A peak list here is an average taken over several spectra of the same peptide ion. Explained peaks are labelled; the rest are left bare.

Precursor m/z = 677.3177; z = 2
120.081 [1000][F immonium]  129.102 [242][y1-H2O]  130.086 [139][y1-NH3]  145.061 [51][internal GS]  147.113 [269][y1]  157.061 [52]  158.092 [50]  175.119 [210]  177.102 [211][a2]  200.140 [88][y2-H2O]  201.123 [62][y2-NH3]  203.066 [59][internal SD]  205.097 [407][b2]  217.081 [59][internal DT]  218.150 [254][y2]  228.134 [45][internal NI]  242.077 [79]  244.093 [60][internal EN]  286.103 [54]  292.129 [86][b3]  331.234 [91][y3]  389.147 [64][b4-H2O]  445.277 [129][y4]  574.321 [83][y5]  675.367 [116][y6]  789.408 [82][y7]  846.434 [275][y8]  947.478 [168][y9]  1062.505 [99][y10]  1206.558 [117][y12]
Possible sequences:
  FGSDTGNTENIAK [confident]
Monoisotopic mass: 1352.6208 Da
Matched intensity: 91%
Cleavages seen: 12 of 12
Source protein: Flavodoxin 1 (fldA, P61949)
Protein's organism: Escherichia coli

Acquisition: Species: Escherichia coli. Dissociation method: HCD.